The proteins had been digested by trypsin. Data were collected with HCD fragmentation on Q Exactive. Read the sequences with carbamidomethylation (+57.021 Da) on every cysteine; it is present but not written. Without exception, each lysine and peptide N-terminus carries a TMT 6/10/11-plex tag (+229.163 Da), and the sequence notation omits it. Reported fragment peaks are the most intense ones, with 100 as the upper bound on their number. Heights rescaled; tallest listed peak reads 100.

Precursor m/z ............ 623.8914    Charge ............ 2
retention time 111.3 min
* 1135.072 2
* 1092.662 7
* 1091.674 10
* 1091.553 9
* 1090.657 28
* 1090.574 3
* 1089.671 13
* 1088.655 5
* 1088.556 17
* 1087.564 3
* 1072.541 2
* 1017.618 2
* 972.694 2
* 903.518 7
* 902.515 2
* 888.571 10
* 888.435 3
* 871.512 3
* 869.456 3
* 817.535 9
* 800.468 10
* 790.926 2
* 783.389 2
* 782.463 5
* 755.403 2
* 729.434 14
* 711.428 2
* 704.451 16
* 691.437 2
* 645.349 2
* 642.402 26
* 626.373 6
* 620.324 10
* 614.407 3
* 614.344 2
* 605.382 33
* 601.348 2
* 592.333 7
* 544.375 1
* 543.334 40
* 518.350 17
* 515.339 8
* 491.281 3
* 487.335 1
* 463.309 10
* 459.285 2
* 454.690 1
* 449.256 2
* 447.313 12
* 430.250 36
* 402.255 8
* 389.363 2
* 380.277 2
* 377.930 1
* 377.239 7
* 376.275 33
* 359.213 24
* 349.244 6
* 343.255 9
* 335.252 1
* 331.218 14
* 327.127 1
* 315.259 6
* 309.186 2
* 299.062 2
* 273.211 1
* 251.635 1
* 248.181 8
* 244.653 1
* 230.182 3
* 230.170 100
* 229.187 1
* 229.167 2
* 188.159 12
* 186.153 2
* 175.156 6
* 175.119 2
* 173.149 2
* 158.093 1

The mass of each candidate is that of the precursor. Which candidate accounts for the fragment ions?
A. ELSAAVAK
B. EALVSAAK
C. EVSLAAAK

Answer: B
Compare the matched b and y ions: 6 for A, 14 for B and 8 for C.

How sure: 99%
Fragment matches:
intact tag: 230.17
a1: 331.22
b1: 359.21
y1: 376.28
a2: 402.26
b2: 430.25
y2: 447.31
a3: 515.34
y3: 518.35
b3: 543.33
y4: 605.38
a4: 614.41
b4: 642.40
y5: 704.45
b5-H2O: 711.43
b5: 729.43
b6-H2O: 782.46
b6: 800.47
y6: 817.54
b7: 871.51
y7: 888.57